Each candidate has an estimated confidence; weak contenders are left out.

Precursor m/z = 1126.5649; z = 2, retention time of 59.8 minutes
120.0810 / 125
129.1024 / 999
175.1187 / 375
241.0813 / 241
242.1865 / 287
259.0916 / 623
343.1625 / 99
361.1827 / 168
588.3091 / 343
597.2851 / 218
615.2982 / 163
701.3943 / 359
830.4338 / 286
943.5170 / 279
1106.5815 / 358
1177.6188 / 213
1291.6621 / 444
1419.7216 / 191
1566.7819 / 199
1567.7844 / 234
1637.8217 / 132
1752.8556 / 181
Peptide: EELKDAFQNAYLELGGLGER
Certainty: 0.99
Elemental formula: C99H154N26O34; Monoisotopic mass: 2251.1121 Da; Precursor mass error: +1.4 ppm; Matched intensity: 83%; Backbone bonds with an ion: 14 of 19; Source protein: Sodium/potassium-transporting ATPase subunit alpha-1 (Atp1a1, Q8VDN2); Location: 532-551; Taxon: Mus musculus; Measured neutral mass: 2251.115 Da; Order not fixed by the main ion series: L3-K4, G15-L17, G18-E19
Annotation:
120.0810 / 125 imm(F)
129.1024 / 999 unassigned
175.1187 / 375 y1
241.0813 / 241 b2-H2O
242.1865 / 287 internal-LK
259.0916 / 623 b2
343.1625 / 99 unassigned
361.1827 / 168 y3
588.3091 / 343 y6
597.2851 / 218 b5-H2O
615.2982 / 163 b5
701.3943 / 359 y7
830.4338 / 286 y8
943.5170 / 279 y9
1106.5815 / 358 y10
1177.6188 / 213 y11
1291.6621 / 444 y12
1419.7216 / 191 y13
1566.7819 / 199 y14
1567.7844 / 234 y14 M+1
1637.8217 / 132 y15
1752.8556 / 181 y16

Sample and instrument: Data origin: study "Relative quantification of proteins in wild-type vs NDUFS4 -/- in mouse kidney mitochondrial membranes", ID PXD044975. Species of origin: Mus musculus. Conditions of this sample: material: kidney mitochondrial membranes; genotype: wild type; health: healthy; time: age 4-5 weeks. Proteins were digested with trypsin. The instrument in this experiment was Q Exactive HF; ions were fragmented by HCD.